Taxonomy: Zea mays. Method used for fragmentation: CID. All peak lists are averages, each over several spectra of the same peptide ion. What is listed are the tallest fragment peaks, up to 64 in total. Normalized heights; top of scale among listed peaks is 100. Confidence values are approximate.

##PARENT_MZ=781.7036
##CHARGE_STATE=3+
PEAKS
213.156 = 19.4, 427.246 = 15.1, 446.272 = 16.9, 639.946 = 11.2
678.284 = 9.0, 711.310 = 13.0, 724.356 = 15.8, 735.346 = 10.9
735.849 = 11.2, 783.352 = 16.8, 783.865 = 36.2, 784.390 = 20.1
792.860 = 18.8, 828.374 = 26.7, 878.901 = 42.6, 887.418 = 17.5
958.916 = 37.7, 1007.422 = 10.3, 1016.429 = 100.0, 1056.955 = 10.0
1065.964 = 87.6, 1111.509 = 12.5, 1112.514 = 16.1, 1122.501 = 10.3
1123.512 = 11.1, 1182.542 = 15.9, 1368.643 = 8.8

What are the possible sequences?
VLVDC(+57.02)TADTSVASHYYDWLK
Reliability: 99%

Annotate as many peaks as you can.
y3+: 446.27
y5+: 724.36
y6+: 887.42
y8+: 1111.51
y9+: 1182.54
y11+: 1368.64
y12++: 735.35
y13++: 792.86
y14++: 828.37
y15++: 878.90
y16++: 958.92
y17++: 1016.43
y18++: 1065.96
y19++: 1122.50
b2+: 213.16
b4+: 427.25
y17-H2O++: 1007.42
y18-H2O++: 1056.96
y12++ 13C: 735.85
y8+ 13C: 1112.51

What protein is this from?
Bifunctional aspartokinase/homoserine dehydrogenase 1, chloroplastic (AKHSDH1, P49079), residues 648 to 667; it is shared, with other genes numbering 1.

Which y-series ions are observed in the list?
y3, y5, y6, y8, y9, y11, y12, y13, y14, y15, y16, y17, y18 and y19.

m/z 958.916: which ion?
Peak at m/z 958.916, assigned y16++: the last 16 residues (CTADTSVASHYYDWLK), charge 2+.

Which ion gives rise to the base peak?
What appears at m/z 1016.429 is y17++, namely the last 17 residues (DCTADTSVASHYYDWLK), charge 2+.